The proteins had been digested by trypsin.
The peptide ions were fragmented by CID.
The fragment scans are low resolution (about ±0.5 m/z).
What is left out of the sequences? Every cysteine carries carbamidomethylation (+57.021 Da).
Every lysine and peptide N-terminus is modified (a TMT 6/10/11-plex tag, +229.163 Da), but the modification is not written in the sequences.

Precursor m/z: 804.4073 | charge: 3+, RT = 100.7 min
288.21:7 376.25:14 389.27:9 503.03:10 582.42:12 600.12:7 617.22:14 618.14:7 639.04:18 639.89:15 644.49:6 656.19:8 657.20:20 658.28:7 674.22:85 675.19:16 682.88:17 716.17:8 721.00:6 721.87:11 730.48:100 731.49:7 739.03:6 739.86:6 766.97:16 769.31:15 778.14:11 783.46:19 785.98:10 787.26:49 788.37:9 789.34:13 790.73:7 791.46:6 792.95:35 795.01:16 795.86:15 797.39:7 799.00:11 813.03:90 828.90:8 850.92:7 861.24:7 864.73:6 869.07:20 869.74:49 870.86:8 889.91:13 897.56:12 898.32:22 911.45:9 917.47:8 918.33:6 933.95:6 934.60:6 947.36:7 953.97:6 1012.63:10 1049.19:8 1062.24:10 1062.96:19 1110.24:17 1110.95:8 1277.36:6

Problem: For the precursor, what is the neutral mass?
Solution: From (m/z − 1.00728) × 3 we get 2410.200 Da.

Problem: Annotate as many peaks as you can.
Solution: y2 288.21, y3 389.27, y4 503.03, y5-NH3 600.12, y5 617.22, y5 isotope 618.14, b9++ 639.04, y6-H2O 656.19, y6-NH3 657.20, y6-NH3 isotope 658.28, y6 674.22, y6 isotope 675.19, b10++ 682.88, b11-H2O++ 730.48, y7-H2O 769.31, y7 787.26, y7 isotope 788.37, b12++ 813.03, b13++ 869.74, b14++ 898.32, y8 934.60, b7 1049.19, b17++ 1062.96, b9 1277.36

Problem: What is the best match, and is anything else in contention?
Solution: SQDQMTEDLSLFLGNNTIR
P(correct): 99%

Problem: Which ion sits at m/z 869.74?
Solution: m/z 869.74 corresponds to b13++, i.e. the first 13 residues (SQDQMTEDLSLFL), charge 2+.

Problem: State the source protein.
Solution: Zinc finger CCCH domain-containing protein 14 (Zc3h14, Q8BJ05), residues 43 to 61.